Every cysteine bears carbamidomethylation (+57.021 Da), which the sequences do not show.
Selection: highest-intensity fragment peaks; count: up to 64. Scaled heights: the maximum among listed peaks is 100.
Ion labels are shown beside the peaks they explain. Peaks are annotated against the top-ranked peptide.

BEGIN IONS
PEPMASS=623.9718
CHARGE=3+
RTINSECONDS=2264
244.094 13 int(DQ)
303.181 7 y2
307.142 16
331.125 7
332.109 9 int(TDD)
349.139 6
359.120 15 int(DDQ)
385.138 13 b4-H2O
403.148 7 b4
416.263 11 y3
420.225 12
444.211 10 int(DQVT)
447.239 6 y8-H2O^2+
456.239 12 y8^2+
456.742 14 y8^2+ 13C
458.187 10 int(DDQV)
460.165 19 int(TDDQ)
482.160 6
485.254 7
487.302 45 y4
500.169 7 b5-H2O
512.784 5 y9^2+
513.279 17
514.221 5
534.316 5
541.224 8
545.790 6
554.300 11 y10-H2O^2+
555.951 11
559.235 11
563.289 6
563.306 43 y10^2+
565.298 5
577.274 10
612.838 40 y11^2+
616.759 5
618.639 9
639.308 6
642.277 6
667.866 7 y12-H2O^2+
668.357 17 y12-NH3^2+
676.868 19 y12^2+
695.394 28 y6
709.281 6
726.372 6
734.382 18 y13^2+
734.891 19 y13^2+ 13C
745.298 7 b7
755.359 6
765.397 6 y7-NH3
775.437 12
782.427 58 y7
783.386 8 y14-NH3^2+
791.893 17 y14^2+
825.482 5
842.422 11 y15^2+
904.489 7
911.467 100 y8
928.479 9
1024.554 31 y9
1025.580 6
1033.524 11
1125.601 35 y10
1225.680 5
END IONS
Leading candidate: DATDDQVTIESAHAIQR
Posterior probability: 99%
Mods: none; Elemental formula: C76H124N24O31; Calculated mass: 1868.8864 Da; Mass error: +3.8 ppm; Bond coverage: 13 of 16; Order taken from the database: D1-A2, A12-H13, Q16-R17

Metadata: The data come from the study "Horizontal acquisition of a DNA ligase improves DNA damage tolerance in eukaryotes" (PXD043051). Species sampled: Adineta vaga. Sample details: material: whole animal soluble protein extract. Protease: trypsin. The mass spectrometer used for acquisition was timsTOF Pro.